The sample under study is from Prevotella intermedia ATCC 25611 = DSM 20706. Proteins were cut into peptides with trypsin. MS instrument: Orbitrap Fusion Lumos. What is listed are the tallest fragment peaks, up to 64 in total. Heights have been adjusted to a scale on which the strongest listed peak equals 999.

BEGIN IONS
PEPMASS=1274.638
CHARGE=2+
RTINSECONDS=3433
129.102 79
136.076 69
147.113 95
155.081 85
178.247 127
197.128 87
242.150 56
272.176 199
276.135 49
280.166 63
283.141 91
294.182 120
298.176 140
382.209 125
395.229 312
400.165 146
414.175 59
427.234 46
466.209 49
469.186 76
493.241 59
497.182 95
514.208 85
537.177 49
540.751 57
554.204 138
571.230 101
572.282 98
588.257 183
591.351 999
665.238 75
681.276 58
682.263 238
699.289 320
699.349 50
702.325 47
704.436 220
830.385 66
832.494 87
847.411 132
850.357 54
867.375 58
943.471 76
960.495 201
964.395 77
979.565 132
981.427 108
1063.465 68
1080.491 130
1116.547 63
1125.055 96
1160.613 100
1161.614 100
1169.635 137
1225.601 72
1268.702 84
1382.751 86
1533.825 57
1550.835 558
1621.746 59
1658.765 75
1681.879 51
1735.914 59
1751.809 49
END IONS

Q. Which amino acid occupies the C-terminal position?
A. Lysine, i.e. K.

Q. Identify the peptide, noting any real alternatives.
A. WIPGMNNGQPANVW[Trp->Kynurenin]FQLPVTFK [probable, 90%]

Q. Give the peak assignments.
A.
* 129.102 = y1-H2O+
* 147.113 = y1+
* 155.081 = internal-PG
* 197.128 = internal-PV
* 242.150 = internal-QL
* 272.176 = a2+
* 276.135 = internal-FQ
* 280.166 = internal-PVT-H2O
* 283.141 = internal-GQP
* 294.182 = y2+
* 298.176 = internal-PVT
* 382.209 = internal-PANV
* 395.229 = y3+
* 400.165 = internal-PGMN
* 414.175 = internal-NNGQ
* 466.209 = internal-W[Trp->Kynurenin]FQ
* 514.208 = internal-PGMNN
* 571.230 = internal-PGMNNG
* 572.282 = internal-PANVW[Trp->Kynurenin]
* 591.351 = y5+
* 704.436 = y6+
* 832.494 = y7+
* 979.565 = y8+
* 981.427 = b9-NH3+
* 1116.547 = y20-NH3++
* 1125.055 = y20++
* 1169.635 = y9+
* 1268.702 = y10+
* 1382.751 = y11+
* 1533.825 = y13-NH3+
* 1550.835 = y13+
* 1735.914 = y15+

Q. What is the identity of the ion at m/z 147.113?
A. You are looking at y1+ at m/z 147.113, which corresponds to the last residue (K), charge 1+.

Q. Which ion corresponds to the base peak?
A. The peak at m/z 591.351 comes from y5+, that is, the last 5 residues (PVTFK), charge 1+.

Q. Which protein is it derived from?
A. Energy transducer TonB (CTM59_03910, A0A2M8TMU7), residues 272 to 293 (other genes whose proteins hold it: 5).